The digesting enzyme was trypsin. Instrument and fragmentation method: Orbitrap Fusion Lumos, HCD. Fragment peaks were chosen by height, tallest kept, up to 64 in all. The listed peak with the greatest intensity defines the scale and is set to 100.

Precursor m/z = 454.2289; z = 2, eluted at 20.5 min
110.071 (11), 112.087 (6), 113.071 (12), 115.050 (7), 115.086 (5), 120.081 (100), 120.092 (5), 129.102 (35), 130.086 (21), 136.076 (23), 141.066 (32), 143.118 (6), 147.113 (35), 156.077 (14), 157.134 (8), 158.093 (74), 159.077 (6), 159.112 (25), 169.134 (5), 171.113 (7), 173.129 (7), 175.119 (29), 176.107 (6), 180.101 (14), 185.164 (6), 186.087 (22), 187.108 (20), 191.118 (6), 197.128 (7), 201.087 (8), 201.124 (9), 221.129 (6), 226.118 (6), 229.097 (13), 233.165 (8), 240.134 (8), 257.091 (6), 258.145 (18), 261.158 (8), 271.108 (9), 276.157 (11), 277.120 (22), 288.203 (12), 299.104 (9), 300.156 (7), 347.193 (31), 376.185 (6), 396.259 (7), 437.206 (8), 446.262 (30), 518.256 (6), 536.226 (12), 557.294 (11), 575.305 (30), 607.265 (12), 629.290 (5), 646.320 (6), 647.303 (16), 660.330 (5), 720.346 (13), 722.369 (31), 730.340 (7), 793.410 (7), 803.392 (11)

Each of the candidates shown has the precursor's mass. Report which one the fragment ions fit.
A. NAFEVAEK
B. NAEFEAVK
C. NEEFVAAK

Candidate A, NAFEVAEK. For the b and y ions, the match counts are 8 for A, 5 for B and 2 for C.

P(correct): 0.99
Fragment assignments: 120.081 is Imm-F, 158.093 is a2, 129.102 is y1-H2O, 147.113 is y1, 347.193 is y3, 722.369 is y6, 575.305 is y5, 446.262 is y4, 186.087 is b2, 277.120 is int(FE), 130.086 is y1-NH3, 258.145 is y2-H2O, 557.294 is y5-H2O, 276.157 is y2, 201.087 is int(AE), 793.410 is y7, 300.156 is int(EVA), 171.113 is int(VA), 376.185 is int(FEV), 143.118 is int(VA-CO)